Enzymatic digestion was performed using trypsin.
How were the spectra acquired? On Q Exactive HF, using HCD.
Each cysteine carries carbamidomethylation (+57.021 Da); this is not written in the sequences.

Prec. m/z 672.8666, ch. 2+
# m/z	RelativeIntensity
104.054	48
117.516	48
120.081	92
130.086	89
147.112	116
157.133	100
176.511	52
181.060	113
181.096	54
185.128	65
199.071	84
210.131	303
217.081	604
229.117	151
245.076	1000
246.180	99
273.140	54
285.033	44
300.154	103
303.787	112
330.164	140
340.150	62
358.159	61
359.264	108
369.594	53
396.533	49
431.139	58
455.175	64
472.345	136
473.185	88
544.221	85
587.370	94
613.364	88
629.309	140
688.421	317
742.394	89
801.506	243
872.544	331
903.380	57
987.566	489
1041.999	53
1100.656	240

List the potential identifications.
#1 DELDALTDLLVK (confidence 0.99)

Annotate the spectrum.
130.09 is y1-NH3, 147.11 is y1, 157.13 is internal AL-CO, 185.13 is internal AL, 217.08 is a2, 229.12 is internal LD, 245.08 is b2, 246.18 is y2, 300.15 is internal LDA, 330.16 is a3, 340.15 is b3-H2O, 358.16 is b3, 359.26 is y3, 455.18 is b4-H2O, 472.35 is y4, 473.19 is b4, 544.22 is b5, 587.37 is y5, 688.42 is y6, 801.51 is y7, 872.54 is y8, 987.57 is y9, 1100.66 is y10

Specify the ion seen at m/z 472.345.
The ion observed at m/z 472.345 is y4. It represents the last 4 residues (LLVK), charge 1+.